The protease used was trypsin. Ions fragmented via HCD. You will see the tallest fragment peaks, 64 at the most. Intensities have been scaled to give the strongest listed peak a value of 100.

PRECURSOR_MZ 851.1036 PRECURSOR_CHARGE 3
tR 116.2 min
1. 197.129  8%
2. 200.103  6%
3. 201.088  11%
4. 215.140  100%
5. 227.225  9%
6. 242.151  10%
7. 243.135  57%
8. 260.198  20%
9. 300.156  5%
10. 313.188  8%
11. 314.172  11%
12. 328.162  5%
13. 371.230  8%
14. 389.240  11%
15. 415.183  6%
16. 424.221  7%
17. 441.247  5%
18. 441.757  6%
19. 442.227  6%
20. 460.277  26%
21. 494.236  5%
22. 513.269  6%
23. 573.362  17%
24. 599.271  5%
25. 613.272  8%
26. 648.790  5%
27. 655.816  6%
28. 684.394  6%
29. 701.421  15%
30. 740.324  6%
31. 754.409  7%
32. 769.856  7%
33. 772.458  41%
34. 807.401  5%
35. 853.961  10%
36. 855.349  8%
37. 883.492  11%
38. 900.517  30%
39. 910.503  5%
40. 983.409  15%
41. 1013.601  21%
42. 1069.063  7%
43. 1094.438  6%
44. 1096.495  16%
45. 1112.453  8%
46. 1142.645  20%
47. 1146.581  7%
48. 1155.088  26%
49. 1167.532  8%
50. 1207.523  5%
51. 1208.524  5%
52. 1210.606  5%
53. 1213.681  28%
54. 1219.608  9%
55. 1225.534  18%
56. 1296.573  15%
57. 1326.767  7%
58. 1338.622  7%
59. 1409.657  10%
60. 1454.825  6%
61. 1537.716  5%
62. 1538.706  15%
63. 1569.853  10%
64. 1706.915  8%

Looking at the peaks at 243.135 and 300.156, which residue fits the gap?
Gap: 57.021 | Match: glycine (G) | Residue mass: 57.021

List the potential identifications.
LEGDSTELHDQIAELQAQIAELK - 0.99

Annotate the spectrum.
200.10: int. QA
201.09: int. AE
215.14: a2
242.15: int. QI
243.14: b2
260.20: y2
300.16: b3
313.19: int. QIA
314.17: int. IAE
328.16: int. QAQ
371.23: y3-H2O
389.24: y3
415.18: b4
441.25: int. LQAQ
441.76: y8-H2O++
442.23: int. QIAE
460.28: y4
494.24: int. LHDQ
573.36: y5
613.27: b11++
684.39: y6-NH3
701.42: y6
769.86: b14++
772.46: y7
853.96: y15++
883.49: y8-NH3
900.52: y8
910.50: y16++
1013.60: y9
1069.06: y19++
1142.65: y10
1146.58: y21-NH3++
1155.09: y21++
1207.52: b11-H2O
1208.52: b11-H2O M+1
1210.61: y22-H2O++
1213.68: y11
1219.61: y22++
1225.53: b11
1326.77: y12
1338.62: b12
1409.66: b13
1454.83: y13
1538.71: b14
1569.85: y14
1706.92: y15

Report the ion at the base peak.
m/z 215.140 is assigned as a2, that is, the first 2 residues (LE), charge 1+, minus CO.

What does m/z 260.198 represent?
m/z 260.198 represents y2, namely the last 2 residues (LK), charge 1+.

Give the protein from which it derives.
Myosin-9 isoform X1 (myh9b, A0AC58J082), residues 1056 to 1078.